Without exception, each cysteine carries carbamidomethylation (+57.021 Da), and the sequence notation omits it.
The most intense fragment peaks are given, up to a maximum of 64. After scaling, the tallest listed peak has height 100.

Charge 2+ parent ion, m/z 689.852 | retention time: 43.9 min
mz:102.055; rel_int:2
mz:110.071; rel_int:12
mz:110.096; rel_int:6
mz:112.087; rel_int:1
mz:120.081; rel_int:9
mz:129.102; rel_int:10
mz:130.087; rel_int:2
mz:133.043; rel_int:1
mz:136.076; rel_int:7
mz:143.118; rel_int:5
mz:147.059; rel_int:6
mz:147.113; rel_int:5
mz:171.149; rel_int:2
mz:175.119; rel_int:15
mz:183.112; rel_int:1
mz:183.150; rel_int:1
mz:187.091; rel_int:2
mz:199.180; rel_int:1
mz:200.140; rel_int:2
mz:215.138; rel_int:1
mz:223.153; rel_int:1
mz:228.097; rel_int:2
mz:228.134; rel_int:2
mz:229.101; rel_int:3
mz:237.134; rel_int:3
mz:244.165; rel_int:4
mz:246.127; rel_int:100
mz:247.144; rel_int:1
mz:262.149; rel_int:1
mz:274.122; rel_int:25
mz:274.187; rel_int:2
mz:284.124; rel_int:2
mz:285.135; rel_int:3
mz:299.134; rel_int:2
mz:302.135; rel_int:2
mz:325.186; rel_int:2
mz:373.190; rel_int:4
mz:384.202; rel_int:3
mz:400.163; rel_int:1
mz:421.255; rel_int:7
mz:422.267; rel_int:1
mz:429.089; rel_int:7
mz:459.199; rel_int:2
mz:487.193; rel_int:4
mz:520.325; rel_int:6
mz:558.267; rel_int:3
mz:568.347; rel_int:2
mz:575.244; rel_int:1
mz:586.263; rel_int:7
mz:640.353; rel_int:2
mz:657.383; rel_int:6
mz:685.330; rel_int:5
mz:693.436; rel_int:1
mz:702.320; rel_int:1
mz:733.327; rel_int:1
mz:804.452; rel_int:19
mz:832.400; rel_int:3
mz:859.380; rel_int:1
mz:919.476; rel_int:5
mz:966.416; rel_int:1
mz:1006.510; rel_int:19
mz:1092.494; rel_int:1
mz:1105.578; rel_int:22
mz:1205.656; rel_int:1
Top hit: (+43.01)-MVVSDFHVFVR - high, 99%
Mods: carbamylation on the N-terminus
Chemical formula: C63H95N17O16S
Theoretical neutral mass: 1377.6863 Da
Matched intensity: 73%
Bonds covered: 9 of 10
Protein's organism: Homo sapiens
Residues whose order the peaks leave open: M1-V2
Assignments:
- a2, 246.13
- b2, 274.12
- y9, 1105.58
- y8, 1006.51
- y6, 804.45
- y1, 175.12
- Imm-H, 110.07
- Imm-F, 120.08
- y3, 421.26
- y4, 520.33
- a1, 147.06
- y5, 657.38
- y7, 919.48
- internal SDFH, 487.19
- b3, 373.19
- internal FHV, 384.20
- internal HV, 237.13
- internal FH, 285.14
- y2, 274.19
- internal VSD-H2O, 284.12
- internal VSD, 302.14
- y5-NH3, 640.35
- b5, 575.24
- b7, 859.38
- internal DFH, 400.16
- Imm-R-NH3, 112.09
- internal VF, 247.14

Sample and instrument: Source organism: Homo sapiens. The sample: clinical group: histologically normal; time: adult; material: platelets; extract: SDS-PAGE gel protein fractionation; method: gel fractionation, LTQ Orbitrap Velos; fraction: 19. Enzyme used for proteolysis: trypsin. Fragmentation: HCD.